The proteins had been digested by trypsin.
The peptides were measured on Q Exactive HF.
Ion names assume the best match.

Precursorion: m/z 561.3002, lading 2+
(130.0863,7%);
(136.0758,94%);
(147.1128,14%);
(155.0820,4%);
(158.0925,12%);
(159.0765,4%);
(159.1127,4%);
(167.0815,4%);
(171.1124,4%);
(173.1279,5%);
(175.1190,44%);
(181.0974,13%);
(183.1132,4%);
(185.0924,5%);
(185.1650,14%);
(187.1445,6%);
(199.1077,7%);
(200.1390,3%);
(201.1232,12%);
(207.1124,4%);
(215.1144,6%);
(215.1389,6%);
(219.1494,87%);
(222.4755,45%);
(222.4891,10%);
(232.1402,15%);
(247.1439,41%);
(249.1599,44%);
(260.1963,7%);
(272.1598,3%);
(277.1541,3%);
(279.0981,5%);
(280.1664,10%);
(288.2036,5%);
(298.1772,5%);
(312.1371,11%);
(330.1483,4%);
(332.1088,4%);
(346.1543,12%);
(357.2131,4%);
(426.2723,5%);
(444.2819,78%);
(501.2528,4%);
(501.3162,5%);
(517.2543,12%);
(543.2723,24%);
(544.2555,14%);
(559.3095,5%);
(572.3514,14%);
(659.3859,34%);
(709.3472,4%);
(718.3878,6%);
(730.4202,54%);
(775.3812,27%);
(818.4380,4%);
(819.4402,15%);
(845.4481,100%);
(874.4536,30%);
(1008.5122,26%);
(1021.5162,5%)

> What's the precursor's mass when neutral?
1120.586 Da. Working: subtract the proton mass 1.00728 from the m/z, then multiply by 2.

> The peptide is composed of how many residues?
Number of residues: 10.

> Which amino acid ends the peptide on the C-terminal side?
Residue: arginine (R).

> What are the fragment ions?
y1 at 175.12 | y2 at 288.20 | y4 at 501.32 | y5 at 572.35 | y6 at 659.39 | y7 at 730.42 | y8 at 845.45 | y9 at 1008.51 | b2 at 277.15 | y1-17 at 158.09 | a2 at 249.16 | internal AS at 159.08 | internal YD at 279.10 | Imm-Y at 136.08

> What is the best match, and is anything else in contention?
LYDASANVLR
Conf.: firm, 99%